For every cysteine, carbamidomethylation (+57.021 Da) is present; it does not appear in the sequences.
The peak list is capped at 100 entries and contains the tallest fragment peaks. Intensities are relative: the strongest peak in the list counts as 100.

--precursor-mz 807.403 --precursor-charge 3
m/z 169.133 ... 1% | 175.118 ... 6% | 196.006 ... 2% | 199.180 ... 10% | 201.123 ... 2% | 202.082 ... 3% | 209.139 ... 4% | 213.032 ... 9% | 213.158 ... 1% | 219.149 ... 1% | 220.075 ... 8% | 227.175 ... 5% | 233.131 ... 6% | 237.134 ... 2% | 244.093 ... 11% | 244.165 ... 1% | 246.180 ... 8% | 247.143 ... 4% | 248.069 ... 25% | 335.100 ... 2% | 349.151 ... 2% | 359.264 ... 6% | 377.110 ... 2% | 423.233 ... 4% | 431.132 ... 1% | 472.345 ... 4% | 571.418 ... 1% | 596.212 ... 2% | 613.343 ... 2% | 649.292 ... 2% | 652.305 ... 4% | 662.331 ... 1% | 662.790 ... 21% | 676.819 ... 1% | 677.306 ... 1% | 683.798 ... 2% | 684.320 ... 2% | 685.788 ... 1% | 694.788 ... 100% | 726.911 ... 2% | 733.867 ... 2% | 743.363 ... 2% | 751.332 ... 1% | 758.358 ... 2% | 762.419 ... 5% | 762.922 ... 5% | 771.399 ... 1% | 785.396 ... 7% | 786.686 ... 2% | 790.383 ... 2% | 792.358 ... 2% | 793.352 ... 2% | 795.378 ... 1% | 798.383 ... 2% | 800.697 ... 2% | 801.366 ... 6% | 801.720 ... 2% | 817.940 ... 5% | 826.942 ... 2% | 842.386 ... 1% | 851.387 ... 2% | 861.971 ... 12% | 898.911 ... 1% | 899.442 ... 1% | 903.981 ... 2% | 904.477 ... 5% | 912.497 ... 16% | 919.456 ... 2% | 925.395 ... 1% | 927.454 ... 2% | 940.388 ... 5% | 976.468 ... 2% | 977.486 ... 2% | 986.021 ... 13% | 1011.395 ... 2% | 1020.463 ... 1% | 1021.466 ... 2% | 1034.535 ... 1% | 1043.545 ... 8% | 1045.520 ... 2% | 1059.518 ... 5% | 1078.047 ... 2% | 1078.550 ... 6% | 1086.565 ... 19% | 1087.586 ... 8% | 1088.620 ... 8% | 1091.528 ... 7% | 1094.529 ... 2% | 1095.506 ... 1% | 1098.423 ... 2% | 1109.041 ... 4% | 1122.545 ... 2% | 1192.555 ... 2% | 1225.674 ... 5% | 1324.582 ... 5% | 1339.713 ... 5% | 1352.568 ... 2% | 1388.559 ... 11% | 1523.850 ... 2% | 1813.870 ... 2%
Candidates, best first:
1. SCSNFTAQALNHGTETEVLLVK picked at isotope +1, very likely
Modifications: only the fixed ones | Chemical formula: C103H167N29O36S | Matched intensity: 35% | Cleavages seen: 14 of 21 | Taxon: Homo sapiens
Peak annotations:
a2	220.075
y2	246.180
b2	248.069
b3	335.100
int SNF	349.151
y3	359.264
b4-18	431.132
y4	472.345
y5	571.418
b5	596.212
y11^2+	613.343
b13-18^2+	685.788
y13^2+	726.911
y14^2+	762.419
y14^2+ isotope	762.922
y15-17^2+	817.940
y16^2+	861.971
y17-17^2+	903.981
y17-17^2+ isotope	904.477
y17^2+	912.497
y18^2+	986.021
y19-17^2+	1034.535
y20-17^2+	1078.047
y20-17^2+ isotope	1078.550
y20^2+	1086.565
y10	1088.620
y11	1225.674
y12	1339.713
y14	1523.850

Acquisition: The material is from Homo sapiens. The peptides come from proteins digested with trypsin. Note that fragmentation was by HCD.